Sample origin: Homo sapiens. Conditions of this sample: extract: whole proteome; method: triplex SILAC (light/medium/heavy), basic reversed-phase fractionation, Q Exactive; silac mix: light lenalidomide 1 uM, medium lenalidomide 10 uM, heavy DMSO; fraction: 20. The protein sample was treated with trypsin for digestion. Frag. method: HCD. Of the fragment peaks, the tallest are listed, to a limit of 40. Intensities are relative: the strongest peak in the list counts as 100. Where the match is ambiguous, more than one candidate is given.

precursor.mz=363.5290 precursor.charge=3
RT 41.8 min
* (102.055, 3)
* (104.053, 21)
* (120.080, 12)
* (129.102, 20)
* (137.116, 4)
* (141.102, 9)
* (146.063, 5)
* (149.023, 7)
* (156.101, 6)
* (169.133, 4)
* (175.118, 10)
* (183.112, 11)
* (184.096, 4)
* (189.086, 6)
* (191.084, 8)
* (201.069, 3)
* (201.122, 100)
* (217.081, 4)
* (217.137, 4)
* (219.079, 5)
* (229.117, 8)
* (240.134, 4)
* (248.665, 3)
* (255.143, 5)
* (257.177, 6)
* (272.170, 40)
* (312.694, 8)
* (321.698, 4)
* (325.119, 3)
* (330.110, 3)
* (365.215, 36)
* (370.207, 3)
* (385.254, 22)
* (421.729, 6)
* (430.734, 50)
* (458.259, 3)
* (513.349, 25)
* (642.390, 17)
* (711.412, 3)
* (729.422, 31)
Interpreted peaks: y1 at 175.118, y2 at 272.170, y3 at 385.254, y4 at 513.349, y4++ at 257.177, y5 at 642.390, y5++ at 321.698, y6 at 729.422, y6++ at 365.215, y7++ at 430.734, b2 at 229.117, y2-NH3 at 255.143, y4-NH3++ at 248.665, y5-H2O++ at 312.694, y6-H2O at 711.412, y7-H2O++ at 421.729, a2 at 201.122, SE-CO internal at 189.086, MS-CO internal at 191.084, MS-H2O internal at 201.069, SE internal at 217.081, MS internal at 219.079, SEKL internal at 458.259, imm(E) at 102.055, imm(M) at 104.053
Best hit: DLMSEKLPR
Certainty: firm
Other possibilities: n/a
PTMs: none
Formula: C46H81N13O15S
Error: -4.0 ppm
Protein match: TBC1 domain family member 2B (TBC1D2B, Q9UPU7)
Organism: Homo sapiens
Measured neutral mass: 1087.565 Da
Order not shown by the fragments: D1-L2